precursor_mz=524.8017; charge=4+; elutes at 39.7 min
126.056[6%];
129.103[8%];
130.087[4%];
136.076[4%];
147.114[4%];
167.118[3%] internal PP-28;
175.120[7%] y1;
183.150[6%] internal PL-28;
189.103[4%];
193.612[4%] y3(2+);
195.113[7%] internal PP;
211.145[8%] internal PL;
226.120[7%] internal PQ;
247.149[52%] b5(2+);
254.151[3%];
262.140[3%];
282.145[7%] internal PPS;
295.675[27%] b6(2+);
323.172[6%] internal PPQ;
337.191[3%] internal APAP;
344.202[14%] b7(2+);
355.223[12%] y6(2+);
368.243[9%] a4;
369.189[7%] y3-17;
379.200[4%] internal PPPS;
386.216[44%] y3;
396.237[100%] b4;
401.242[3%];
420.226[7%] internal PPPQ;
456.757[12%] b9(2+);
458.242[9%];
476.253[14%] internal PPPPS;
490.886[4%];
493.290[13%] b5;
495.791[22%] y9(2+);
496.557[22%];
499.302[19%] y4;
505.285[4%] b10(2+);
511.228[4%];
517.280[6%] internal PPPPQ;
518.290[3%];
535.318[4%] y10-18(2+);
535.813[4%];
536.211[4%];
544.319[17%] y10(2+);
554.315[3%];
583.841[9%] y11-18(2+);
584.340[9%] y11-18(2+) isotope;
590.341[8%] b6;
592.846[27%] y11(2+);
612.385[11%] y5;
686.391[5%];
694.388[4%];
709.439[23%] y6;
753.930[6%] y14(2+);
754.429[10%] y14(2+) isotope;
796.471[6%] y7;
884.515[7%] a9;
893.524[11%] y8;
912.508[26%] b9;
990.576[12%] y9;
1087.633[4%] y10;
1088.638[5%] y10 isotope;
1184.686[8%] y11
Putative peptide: RAPAPPPPQPPPPSPLIPNR, confident, 99%
Backbone bonds with an ion: 14 of 19; From protein: Protein cordon-bleu (COBL, O75128); Taxon: Homo sapiens; Order not fixed by the main ion series: R1-A4, P8-Q9, P18-N19

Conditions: The sample analysed here came from Homo sapiens. Protease used: trypsin. For these spectra the fragmentation method was HCD.